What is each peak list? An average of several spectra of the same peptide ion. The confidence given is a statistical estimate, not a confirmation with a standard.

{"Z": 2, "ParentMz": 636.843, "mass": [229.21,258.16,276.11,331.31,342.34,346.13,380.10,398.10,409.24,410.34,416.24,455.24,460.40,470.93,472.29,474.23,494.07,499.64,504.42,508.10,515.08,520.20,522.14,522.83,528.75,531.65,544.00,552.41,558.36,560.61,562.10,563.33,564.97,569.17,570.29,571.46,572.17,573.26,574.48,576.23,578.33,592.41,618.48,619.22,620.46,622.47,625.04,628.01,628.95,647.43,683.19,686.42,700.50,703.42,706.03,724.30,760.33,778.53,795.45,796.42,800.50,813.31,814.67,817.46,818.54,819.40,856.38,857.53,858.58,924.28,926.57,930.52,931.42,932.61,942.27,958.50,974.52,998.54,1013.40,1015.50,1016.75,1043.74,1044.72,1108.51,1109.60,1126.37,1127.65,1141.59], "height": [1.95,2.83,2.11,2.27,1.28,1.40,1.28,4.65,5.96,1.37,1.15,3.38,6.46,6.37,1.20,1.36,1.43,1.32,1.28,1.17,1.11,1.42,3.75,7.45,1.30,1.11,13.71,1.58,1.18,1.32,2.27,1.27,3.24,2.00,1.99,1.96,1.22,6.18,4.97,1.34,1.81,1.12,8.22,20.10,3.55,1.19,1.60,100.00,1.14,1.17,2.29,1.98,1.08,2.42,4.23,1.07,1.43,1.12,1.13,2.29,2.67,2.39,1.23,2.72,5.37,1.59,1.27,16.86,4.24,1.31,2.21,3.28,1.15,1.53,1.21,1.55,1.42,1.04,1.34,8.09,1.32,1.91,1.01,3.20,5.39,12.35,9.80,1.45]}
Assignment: GEAGTGNIIEAIK
Reliability: 99%
Molecular formula: C54H93N15O20
Monoisotopic mass: 1271.6721 Da
Matched intensity: 54%
Protein match: Pyridoxal 5'-phosphate synthase subunit Pdx1 (pdx1, C6KT50)
Location: 152-164
Taxon: Plasmodium falciparum
Annotation: {"y3": 331.31, "y4": 460.40, "y5": 573.26, "y7": 800.50, "y8": 857.53, "y10": 1015.50, "y11^2": 544.00, "b3": 258.16, "b9": 813.31, "b12": 1126.37, "b5-18": 398.10, "b6-18": 455.24, "b8-17": 683.19, "b9-17": 796.42, "b12-18": 1108.51, "b12-17": 1109.60, "parent-18^2": 628.01, "y8 M+1": 858.58}

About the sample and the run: Species of origin: Plasmodium falciparum. Fragmentation was done with CID. Low-resolution MS/MS; allow 0.5 m/z on fragment masses.